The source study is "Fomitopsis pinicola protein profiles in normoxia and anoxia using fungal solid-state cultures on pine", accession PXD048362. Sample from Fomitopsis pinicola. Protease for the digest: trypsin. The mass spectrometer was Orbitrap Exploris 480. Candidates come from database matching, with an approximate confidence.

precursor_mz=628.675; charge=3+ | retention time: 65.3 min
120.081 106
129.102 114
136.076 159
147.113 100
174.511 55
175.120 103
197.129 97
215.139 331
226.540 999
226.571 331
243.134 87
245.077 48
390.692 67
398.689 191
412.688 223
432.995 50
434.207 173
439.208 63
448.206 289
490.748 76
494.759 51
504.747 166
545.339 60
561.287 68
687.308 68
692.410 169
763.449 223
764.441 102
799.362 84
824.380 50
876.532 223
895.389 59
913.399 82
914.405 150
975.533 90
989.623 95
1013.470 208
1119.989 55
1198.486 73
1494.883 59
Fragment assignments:
- 120.081: imm. F
- 175.120: y1
- 412.688: b7++
- 448.206: b8++
- 504.747: b9++
- 545.339: y5
- 561.287: b10++
- 687.308: b6
- 692.410: y6
- 763.449: y7
- 876.532: y8
- 989.623: y9
Best match: DGQTREHALLAFTLGVR 0.99
Chemical formula: C82H134N26O25
Calculated mass: 1883.0013 Da
Explained intensity: 31%
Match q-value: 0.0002
Residues whose order the peaks leave open: D1-E6, T13-V16